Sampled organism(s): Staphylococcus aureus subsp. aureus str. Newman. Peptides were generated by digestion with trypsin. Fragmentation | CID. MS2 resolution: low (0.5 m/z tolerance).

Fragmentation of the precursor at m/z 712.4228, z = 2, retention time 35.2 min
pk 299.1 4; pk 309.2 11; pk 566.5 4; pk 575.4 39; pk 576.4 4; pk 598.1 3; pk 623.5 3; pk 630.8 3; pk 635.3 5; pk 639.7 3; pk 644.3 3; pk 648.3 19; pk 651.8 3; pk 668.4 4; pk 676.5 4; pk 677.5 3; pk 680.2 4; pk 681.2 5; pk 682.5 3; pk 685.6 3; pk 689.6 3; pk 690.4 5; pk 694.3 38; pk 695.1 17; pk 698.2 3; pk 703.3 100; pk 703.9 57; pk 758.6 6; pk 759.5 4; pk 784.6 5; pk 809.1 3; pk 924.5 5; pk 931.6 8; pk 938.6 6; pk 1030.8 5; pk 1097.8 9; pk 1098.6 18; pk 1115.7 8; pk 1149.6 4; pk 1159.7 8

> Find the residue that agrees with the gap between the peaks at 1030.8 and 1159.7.
The peaks are 128.9 apart, matching glutamate (E) with residue mass 129.0.

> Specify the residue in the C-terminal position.
Lysine, symbol K.

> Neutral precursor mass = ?
Multiplying (m/z − 1.00728) by 2 gives a neutral mass of 1422.831 Da.

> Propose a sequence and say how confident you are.
QK(+8)EVFK(+8)PIEPGK(+8) (confidence 0.99)

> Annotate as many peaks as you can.
| m/z | ion |
|---|---|
| 309.2 | y3 |
| 623.5 | b5-NH3 |
| 648.3 | y6 |
| 703.3 | precursor-H2O(2+) |
| 758.6 | b6-H2O |
| 784.6 | y7 |
| 931.6 | y8 |
| 1030.8 | y9 |
| 1097.8 | b9-H2O |
| 1098.6 | b9-NH3 |
| 1115.7 | b9 |
| 1159.7 | y10 |

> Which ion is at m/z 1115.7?
That peak, m/z 1115.7, is b9: the first 9 residues (QKEVFKPIE), charge 1+.

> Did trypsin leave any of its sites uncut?
None were missed.

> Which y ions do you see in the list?
y3, y6, y7, y8, y9 and y10.

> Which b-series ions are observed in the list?
b9.